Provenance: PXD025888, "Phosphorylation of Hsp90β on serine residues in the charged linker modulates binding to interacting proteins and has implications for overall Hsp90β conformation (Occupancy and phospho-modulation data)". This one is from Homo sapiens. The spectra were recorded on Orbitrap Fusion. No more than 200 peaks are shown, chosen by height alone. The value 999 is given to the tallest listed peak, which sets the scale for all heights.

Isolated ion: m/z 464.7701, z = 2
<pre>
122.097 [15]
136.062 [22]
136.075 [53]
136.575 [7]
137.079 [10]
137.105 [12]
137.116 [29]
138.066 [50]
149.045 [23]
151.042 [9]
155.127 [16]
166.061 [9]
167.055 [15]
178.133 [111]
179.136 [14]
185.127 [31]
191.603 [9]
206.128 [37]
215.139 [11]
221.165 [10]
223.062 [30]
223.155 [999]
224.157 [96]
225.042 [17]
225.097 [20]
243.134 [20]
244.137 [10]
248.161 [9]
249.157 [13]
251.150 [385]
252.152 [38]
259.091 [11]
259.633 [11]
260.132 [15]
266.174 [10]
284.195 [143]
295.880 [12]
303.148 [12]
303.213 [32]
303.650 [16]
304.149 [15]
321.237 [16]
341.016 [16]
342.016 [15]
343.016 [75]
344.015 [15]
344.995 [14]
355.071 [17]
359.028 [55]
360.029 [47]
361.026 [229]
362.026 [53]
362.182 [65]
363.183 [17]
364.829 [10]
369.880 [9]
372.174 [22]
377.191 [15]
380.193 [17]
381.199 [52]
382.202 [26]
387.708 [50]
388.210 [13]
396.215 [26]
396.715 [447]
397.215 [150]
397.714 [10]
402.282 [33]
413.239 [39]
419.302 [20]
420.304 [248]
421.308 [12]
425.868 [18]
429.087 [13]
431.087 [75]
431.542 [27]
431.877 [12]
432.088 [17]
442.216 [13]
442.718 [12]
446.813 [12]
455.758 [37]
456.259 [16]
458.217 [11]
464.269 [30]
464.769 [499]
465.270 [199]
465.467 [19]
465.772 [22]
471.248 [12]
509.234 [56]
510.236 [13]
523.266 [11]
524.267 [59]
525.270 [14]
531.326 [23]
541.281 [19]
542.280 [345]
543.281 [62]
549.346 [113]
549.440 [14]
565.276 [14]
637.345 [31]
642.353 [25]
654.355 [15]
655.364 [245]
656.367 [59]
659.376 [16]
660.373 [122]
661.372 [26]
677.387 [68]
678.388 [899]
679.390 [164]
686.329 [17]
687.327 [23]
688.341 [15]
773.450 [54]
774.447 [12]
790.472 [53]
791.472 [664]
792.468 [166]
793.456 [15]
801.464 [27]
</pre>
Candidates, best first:
1. HIEEVR[+10.0083]K[+8.0142] (99%)
Mods: a heavy SILAC label on R6 and a heavy SILAC label on K7; Calculated monoisotopic mass: 927.5257 Da; Error: -0.0 ppm; Matched intensity: 58%; Backbone bonds with an ion: 6 of 6; Protein's organism: Homo sapiens; Order not fixed by the main ion series: none
Interpreted peaks:
- 155.127: y1 +K[+8.0142]
- 321.237: y2 +R[+10.0083]
- 420.304: y3 +V
- 549.346: y4 +E
- 678.388: y5 +E
- 791.472: y6 +I
- 251.150: b2 +HI
- 380.193: b3 +E
- 509.234: b4 +E
- 387.708: b6++ +VR[+10.0083]
- 137.116: y1-H2O
- 266.174: y4-H2O++
- 660.373: y5-H2O
- 362.182: b3-H2O
- 223.155: a2
- 464.769: p++
- 215.139: int. IE-CO
- 243.134: int. IE
- 259.091: int. EE
- 372.174: int. IEE
- 471.248: int. IEEV
- 524.267: int. EEVR[+10.0083]
- 224.157: a2 M+1
- 252.152: b2 M+1
- 363.183: b3-H2O M+1
- 388.210: b6++ M+1
- 421.308: y3 M+1
- 465.270: p++ M+1
- 465.772: p++ M+2
- 510.236: b4 M+1
- 525.270: int. EEVR[+10.0083] M+1
- 661.372: y5-H2O M+1
- 679.390: y5 M+1
- 792.468: y6 M+1